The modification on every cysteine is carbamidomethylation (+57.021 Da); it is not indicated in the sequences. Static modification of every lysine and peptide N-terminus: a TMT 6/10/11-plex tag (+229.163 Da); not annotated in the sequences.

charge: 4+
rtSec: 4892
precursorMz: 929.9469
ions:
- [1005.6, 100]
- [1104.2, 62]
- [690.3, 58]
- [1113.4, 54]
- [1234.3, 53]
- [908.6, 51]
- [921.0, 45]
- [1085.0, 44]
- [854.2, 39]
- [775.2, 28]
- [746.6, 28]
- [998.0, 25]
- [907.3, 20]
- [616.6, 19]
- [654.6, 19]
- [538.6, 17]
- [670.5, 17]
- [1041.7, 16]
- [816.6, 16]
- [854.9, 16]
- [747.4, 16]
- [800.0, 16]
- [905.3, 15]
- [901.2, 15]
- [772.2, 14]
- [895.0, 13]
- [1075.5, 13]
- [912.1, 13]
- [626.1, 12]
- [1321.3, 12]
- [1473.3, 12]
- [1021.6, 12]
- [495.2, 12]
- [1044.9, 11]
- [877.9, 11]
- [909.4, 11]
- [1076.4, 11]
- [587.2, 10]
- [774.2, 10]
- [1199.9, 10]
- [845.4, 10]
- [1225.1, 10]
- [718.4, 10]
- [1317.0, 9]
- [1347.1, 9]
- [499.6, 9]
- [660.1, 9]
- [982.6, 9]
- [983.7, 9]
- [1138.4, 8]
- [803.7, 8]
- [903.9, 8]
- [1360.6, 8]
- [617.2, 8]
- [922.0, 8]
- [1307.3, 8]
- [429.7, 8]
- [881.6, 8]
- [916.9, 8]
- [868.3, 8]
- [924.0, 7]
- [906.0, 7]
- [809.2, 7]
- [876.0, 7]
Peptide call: SVSGASTGLSSSPLSSPRS(+79.97)PVFSFSPEPGAGDEAR (prob. 0.30); SVSGASTGLSSSPLSSPRSPVFSFS(+79.97)PEPGAGDEAR (prob. 0.20); SVSGASTGLSSSPLSS(+79.97)PRSPVFSFSPEPGAGDEAR (prob. 0.15); SVSGASTGLSSSPLSSPRSPVFS(+79.97)FSPEPGAGDEAR (prob. 0.05)
Localization is not certain.
Observed mass: 3715.758 Da
Peak identities, assuming the first: 772.2 -> y(8), 901.2 -> y(9), 499.6 -> y(10) 2+, 660.1 -> y(13) 2+, 1041.7 -> y(19) 2+, 1234.3 -> y(23) 2+, 1321.3 -> y(25) 2+, 1199.9 -> b(22) 2+, 1317.0 -> b(24) 2+, 1360.6 -> b(25) 2+, 1473.3 -> b(27) 2+, 1225.1 -> y(23)-H2O 2+, 1307.3 -> b(24)-H2O 2+, 905.3 -> prec-H3PO4 4+

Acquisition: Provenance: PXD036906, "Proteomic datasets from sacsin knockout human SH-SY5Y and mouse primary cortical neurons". The sample material stems from Mus musculus. The study asks how loss of sacsin, the protein mutated in the inherited cerebellar ataxia ARSACS, causes cellular deficits. Sacsin knockout and wild type human SH-SY5Y cells and mouse primary cortical neurons were profiled by proteome, phosphoproteome, kinome and surfaceome analyses. The single run here is a TMT-multiplexed primary neuron proteome search result that combines both genotypes. The peptides come from proteins digested with trypsin. Frag. method: CID. Fragment tolerance: 0.5 m/z.